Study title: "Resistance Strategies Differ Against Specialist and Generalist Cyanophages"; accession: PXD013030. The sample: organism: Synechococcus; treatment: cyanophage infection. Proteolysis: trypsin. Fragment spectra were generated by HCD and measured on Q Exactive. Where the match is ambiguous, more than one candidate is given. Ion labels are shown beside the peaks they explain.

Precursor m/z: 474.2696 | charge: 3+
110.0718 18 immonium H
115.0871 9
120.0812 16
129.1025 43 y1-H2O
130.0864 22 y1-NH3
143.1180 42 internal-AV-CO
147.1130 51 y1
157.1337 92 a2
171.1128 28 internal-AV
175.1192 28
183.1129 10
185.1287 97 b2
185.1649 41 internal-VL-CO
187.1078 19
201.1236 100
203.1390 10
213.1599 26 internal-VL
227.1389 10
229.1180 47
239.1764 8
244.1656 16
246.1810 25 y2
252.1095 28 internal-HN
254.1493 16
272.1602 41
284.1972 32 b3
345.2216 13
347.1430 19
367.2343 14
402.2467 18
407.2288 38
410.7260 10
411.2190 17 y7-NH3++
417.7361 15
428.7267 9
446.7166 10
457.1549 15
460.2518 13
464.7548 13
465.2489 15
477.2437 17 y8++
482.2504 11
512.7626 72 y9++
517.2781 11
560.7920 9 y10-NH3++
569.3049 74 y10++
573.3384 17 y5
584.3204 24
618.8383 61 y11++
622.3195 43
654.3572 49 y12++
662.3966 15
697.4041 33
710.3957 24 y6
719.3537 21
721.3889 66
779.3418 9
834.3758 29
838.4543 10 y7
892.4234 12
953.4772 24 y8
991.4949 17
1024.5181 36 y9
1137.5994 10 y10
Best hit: IAVLADQHNNVVK
Certainty: almost certain, 99%
Lower-ranked matches: none found
PTMs: none
Error: +2.5 ppm
Bonds covered: 10 of 12
Stretches of unproven order: N9-V11